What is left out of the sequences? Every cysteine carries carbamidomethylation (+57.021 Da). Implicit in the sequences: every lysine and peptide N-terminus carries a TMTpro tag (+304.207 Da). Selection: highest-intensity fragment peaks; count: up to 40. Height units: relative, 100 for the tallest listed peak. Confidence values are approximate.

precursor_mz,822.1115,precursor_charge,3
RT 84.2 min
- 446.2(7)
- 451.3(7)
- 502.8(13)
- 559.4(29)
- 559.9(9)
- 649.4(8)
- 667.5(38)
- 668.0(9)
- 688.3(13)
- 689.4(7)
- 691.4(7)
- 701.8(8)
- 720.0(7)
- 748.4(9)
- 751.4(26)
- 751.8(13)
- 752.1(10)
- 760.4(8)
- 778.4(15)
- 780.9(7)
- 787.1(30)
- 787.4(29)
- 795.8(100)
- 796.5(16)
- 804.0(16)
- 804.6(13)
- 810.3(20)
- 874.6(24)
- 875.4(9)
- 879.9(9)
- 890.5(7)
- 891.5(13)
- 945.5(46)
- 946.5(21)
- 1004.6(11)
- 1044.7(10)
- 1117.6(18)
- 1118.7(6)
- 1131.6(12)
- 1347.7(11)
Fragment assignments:
b7 2+	502.8
b8 2+	559.4
b10 2+	667.5
y6	688.3
y6 isotope	689.4
b4	691.4
b11-H2O 2+	701.8
b12-H2O 2+	751.4
b12 2+	760.4
y15-H2O 2+	778.4
b13-H2O 2+	787.1
y7	787.4
b13 2+	795.8
y8	874.6
y8 isotope	875.4
b15-H2O 2+	879.9
b6	891.5
y9	945.5
y9 isotope	946.5
b7	1004.6
y10	1044.7
b8	1117.6
b8 isotope	1118.7
y11	1131.6
y13	1347.7
Putative IDs:
- ASEVAELIDTSVASVNSALQR [99%]
Modified residues: only the fixed ones
Elemental formula: C98[13C]7H179N27[15N]2O38
Matched intensity: 77%
Bond coverage: 10 of 20
Measured neutral mass: 2463.313 Da

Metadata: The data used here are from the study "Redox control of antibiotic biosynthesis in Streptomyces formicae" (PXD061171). The sample was sourced from Streptomyces formicae. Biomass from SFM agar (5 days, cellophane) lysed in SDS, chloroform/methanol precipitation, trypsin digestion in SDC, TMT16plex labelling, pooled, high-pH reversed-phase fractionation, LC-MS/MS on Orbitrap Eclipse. Sample details: material: whole-cell biomass; medium: SFM agar; time: 5 days growth. Cleavage enzyme: trypsin. Fragmentation by CID; spectra measured on Orbitrap Eclipse. The fragment scans are low resolution (about ±0.5 m/z).